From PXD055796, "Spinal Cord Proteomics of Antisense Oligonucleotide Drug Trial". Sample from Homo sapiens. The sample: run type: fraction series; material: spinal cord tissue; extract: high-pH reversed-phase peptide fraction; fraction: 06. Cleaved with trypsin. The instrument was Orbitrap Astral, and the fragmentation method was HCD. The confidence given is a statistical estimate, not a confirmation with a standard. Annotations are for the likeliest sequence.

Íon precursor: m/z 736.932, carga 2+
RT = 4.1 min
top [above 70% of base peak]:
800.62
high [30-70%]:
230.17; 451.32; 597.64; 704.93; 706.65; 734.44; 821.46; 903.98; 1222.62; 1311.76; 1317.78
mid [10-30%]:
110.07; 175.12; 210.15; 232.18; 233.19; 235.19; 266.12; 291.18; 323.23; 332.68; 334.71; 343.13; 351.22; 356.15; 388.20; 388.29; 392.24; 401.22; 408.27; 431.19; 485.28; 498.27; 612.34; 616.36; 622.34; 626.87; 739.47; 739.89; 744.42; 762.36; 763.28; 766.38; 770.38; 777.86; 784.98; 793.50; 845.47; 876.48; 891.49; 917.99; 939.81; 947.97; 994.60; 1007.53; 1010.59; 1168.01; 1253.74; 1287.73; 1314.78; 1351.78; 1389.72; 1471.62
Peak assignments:
mz,ion
451.32,y1 +K(tmtpro)
734.44,y4 +PEG
821.46,y5 +S
392.24,b1 +(tmtpro)-S
Proposed sequence: (tmtpro)-SIFSPEGK(tmtpro) (55%)